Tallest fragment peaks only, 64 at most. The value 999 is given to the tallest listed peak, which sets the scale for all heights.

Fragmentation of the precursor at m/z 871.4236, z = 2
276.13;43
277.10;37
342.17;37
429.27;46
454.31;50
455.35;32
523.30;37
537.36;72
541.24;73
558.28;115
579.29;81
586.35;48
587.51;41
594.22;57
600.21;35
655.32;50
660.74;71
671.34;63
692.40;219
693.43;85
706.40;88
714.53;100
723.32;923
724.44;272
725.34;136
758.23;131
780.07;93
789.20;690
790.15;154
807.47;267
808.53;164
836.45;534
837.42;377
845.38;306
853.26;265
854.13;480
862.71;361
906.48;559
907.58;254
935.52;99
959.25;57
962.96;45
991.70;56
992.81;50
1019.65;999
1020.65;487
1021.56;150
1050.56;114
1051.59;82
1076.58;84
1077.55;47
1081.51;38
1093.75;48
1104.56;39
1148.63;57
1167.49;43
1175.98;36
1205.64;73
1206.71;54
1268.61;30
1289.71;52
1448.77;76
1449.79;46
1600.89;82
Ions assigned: none
Peptide candidates: unassigned

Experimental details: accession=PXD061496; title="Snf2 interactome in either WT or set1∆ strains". Material from Saccharomyces cerevisiae was analysed. The peptides result from digestion with trypsin. Run on Orbitrap Fusion. Fragment tolerance: 0.5 m/z.